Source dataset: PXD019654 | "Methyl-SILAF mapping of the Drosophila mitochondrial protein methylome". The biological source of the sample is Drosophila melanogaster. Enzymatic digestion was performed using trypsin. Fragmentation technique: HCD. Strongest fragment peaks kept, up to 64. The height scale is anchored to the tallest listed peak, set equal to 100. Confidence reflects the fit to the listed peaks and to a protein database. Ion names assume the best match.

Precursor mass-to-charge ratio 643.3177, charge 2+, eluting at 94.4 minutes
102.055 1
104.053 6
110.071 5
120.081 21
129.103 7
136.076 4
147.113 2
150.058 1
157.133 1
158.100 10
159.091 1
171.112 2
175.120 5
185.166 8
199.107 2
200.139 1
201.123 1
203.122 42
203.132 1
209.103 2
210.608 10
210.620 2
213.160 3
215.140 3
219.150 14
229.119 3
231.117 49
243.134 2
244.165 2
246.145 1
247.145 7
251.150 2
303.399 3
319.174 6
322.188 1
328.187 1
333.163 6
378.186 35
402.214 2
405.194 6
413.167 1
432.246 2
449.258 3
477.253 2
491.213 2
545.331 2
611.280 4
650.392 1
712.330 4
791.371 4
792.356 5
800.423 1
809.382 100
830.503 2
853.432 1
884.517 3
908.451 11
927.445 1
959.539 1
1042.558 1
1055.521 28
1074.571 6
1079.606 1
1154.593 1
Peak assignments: 175.120 y1; 319.174 y3; 611.280 y5; 712.330 y6; 809.382 y7; 405.194 y7++; 908.451 y8; 1055.521 y9; 1154.593 y10; 231.117 b2; 378.186 b3; 477.253 b4; 791.371 y7-H2O; 792.356 y7-NH3; 203.122 a2; 449.258 a4; 171.112 internal PT-CO; 199.107 internal PT; 219.150 internal VF-CO; 247.145 internal VF; 491.213 internal PTYE; 102.055 imm. E; 104.053 imm. M; 120.081 imm. F; 136.076 imm. Y
First choice: MVFVPTYEGSR
ID confidence: 0.99
PTMs: none
Formula: C58H88N14O17S
Matched intensity: 77%
Backbone bonds with an ion: 8 of 10
Precursor neutral mass: 1284.621 Da
Residues the ladder does not order: Y7-E8, G9-S10
Likely co-fragmented peptide: VLDESVVLVEGK, charge 2, m/z 643.87; its peaks: 147.113 y1; 213.160 b2; 328.187 b3; 432.246 y4; 545.331 y5; 830.503 y8; 959.539 y9; 1074.571 y10